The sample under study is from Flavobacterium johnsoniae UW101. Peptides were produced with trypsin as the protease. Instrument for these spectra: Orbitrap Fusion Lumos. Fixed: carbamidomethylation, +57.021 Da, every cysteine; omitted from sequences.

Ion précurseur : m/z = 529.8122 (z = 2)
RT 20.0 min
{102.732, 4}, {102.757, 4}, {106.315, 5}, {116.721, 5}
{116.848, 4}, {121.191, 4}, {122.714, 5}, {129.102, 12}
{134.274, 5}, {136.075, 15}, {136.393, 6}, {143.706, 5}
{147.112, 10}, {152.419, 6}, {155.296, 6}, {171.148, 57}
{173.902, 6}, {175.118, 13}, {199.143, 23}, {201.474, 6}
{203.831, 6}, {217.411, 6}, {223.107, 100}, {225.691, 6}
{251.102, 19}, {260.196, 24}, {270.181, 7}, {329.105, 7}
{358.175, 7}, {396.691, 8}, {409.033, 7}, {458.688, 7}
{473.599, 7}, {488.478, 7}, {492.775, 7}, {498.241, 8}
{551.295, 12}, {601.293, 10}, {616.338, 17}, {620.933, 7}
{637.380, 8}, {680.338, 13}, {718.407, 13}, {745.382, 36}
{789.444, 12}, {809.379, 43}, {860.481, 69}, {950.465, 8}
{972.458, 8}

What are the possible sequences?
{"VVAATNKDLK": 0.98}

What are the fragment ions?
y(8) at 860.481, a(2) at 171.148, y(2) at 260.196, b(2) at 199.143, y(6) at 718.407, y(1)-H2O at 129.102, y(7) at 789.444, y(1) at 147.112, b(3) at 270.181